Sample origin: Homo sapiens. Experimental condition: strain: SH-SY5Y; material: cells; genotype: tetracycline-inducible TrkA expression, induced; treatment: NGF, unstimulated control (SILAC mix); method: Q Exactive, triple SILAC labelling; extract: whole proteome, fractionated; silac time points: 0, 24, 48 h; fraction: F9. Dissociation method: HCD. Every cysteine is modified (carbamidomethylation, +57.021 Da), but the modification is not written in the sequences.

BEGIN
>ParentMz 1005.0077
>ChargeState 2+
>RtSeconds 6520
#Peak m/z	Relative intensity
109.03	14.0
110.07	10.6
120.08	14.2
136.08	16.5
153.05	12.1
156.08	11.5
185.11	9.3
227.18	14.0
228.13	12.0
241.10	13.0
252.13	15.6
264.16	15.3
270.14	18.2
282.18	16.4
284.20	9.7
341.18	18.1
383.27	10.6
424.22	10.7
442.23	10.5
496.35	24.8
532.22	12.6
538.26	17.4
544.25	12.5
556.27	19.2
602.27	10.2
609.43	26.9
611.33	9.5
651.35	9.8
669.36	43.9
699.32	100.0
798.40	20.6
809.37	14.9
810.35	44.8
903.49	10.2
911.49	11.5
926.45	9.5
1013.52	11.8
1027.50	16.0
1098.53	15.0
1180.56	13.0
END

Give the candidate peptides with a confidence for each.
(ac)-LNATNIELATVQPGQNFH (prob. 0.99)

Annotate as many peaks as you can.
110.07 -> imm(H), 120.08 -> imm(F), 156.08 -> y1, 228.13 -> NI internal, 252.13 -> b2-H2O, 270.14 -> b2, 341.18 -> b3, 424.22 -> b4-H2O, 442.23 -> b4, 538.26 -> b5-H2O, 544.25 -> PGQNF internal, 556.27 -> b5, 602.27 -> y5, 651.35 -> b6-H2O, 669.36 -> b6, 699.32 -> y6, 798.40 -> b7, 810.35 -> y7-NH3, 911.49 -> b8, 926.45 -> y8, 1027.50 -> y9, 1098.53 -> y10

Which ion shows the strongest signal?
The peak at m/z 699.32 comes from y6, that is, the last 6 residues (PGQNFH), charge 1+.

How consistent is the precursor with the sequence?
Referenced to the computed m/z of 1005.0080, the error is -0.3 ppm.

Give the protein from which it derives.
Proteasome subunit alpha type-5 (PSMA5, P28066), residues 210 to 227.